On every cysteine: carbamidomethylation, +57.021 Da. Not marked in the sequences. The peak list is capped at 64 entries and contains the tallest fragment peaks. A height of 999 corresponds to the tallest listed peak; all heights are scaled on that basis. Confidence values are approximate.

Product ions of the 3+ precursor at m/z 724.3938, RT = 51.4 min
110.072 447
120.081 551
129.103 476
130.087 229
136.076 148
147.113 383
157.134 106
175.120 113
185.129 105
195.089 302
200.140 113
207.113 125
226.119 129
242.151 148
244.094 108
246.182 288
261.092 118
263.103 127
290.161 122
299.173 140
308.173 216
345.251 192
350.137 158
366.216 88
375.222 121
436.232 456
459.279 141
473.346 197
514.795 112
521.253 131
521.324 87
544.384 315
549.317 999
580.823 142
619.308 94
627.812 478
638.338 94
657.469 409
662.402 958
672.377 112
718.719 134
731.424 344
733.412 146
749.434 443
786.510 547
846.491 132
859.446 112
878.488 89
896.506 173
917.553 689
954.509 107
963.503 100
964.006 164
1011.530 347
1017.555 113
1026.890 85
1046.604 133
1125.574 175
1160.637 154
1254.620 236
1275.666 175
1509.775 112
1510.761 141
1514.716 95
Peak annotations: y1 +K = 147.113, y2 +V = 246.182, y3 +V = 345.251, y4 +K = 473.346, y5 +A = 544.384, y6 +L = 657.469, y7 +E = 786.510, y8 +M = 917.553, y8²⁺ = 459.279, y9 +E = 1046.604, y10 +N = 1160.637, y10²⁺ = 580.823, y11 +D = 1275.666, y11²⁺ = 638.338, y13 +SF = 1509.775, y18²⁺ = 1017.555, b2 +HG = 195.089, b3 +I = 308.173, b4 +Q = 436.232, b5 +L = 549.317, b6 +L = 662.402, b7 +S = 749.434, b7²⁺ = 375.222, b8 +F = 896.506, b9 +D = 1011.530, b10 +N = 1125.574, b11 +E = 1254.620, b11²⁺ = 627.812, b17²⁺ = 963.503, y1-H2O = 129.103, y1-NH3 = 130.087, y9-H2O²⁺ = 514.795, b3-H2O = 290.161, b7-H2O = 731.424, b7-H2O²⁺ = 366.216, b8-H2O = 878.488, a5 = 521.324, precursor-NH3³⁺ = 718.719, int LA-CO = 157.134, int LA = 185.129, int AK = 200.140, int IQ = 242.151, int NE = 244.094, int EM = 261.092, int FD = 263.103, int GIQ = 299.173, int SFD = 350.137, imm(H) = 110.072, imm(F) = 120.081, b17²⁺ 13C = 964.006
Best candidate: HGIQLLSFDNEMELAKVVK, probability 0.99
Molecular formula: C97H159N25O29S | Theoretical neutral mass: 2170.1456 Da | Precursor mass error: +6.4 ppm | Bonds covered: 18 of 18 | Residues the ladder does not order: none

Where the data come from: Organism of origin: Homo sapiens. Proteins were subjected to digestion with trypsin. Fragmentation = HCD.